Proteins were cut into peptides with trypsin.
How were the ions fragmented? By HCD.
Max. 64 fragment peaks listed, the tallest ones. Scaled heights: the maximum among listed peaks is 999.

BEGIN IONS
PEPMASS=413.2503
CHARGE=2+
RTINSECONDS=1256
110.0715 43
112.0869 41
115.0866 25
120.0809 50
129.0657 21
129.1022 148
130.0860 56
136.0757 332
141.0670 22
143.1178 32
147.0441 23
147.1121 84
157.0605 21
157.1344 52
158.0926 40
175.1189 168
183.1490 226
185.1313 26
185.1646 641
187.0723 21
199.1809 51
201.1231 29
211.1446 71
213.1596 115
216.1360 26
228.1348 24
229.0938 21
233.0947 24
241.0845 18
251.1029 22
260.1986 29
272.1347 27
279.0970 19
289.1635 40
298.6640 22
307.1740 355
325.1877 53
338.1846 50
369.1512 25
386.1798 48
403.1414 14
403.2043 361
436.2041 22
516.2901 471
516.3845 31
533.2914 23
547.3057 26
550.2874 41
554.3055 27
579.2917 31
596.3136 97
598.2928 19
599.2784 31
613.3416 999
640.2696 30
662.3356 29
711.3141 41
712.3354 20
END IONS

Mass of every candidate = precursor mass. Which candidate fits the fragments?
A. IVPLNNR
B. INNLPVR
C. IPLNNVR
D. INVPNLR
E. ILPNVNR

Answer: A (IVPLNNR). Matched b and y ions by option: 7 for A, 2 for B, 2 for C, 2 for D and 2 for E.

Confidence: very strong
Ions assigned: 613.3416 is y5, 185.1646 is a2, 516.2901 is y4, 403.2043 is y3, 307.1740 is y5 2+, 183.1490 is int(PL-CO), 175.1189 is y1, 213.1596 is b2, 596.3136 is y5-NH3, 211.1446 is int(PL), 325.1877 is int(PLN), 386.1798 is y3-NH3, 112.0869 is immonium R-NH3, 158.0926 is y1-NH3, 289.1635 is y2, 272.1347 is y2-NH3, 228.1348 is int(LN), 298.6640 is y5-NH3 2+, 229.0938 is int(NN)